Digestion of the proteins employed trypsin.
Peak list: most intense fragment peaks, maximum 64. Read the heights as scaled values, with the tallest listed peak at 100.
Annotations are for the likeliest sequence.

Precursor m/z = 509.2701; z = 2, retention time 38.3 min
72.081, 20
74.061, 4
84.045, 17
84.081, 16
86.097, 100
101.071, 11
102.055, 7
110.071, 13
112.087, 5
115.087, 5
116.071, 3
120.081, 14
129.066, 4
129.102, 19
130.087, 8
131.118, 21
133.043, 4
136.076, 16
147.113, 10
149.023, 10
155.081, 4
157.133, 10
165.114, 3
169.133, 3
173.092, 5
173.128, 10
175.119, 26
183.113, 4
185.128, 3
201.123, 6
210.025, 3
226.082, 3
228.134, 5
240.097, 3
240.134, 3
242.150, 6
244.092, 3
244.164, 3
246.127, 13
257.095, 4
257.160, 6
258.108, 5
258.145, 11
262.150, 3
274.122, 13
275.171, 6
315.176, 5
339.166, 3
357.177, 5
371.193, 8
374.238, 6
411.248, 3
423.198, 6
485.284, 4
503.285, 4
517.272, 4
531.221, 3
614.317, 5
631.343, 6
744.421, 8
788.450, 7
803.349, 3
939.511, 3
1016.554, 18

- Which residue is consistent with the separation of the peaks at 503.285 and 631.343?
  They sit 128.058 apart, and that matches glutamine (Q) (residue mass 128.059).

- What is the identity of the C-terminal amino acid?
  K, that is, lysine.

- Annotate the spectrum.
  72.081 V immonium, 84.045 E-H2O immonium, 84.081 K-NH3 immonium, 86.097 L/I immonium, 101.071 Q immonium, 102.055 E immonium, 129.102 y1-H2O, 130.087 y1-NH3, 133.043 C(cam) immonium, 147.113 y1, 246.127 a2, 257.160 y2-H2O, 258.145 y2-NH3, 274.122 b2, 275.171 y2, 339.166 int. QEV-H2O, 357.177 int. QEV, 371.193 int. IQE, 374.238 y3, 503.285 y4, 531.221 int. C[+57.0215]IQE, 614.317 y5-NH3, 631.343 y5, 744.421 y6

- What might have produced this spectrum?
  LC[+57.0215]IQEVQK (prob. 0.90)

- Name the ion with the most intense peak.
  At m/z 86.097 the ion is L/I immonium, which denotes the immonium ion of leucine or isoleucine.

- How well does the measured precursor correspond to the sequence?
  Error in ppm: -6.7 (calculated m/z 509.2735).

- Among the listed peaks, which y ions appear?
  y1, y2, y3, y4, y5 and y6.

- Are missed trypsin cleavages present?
  No missed cleavages.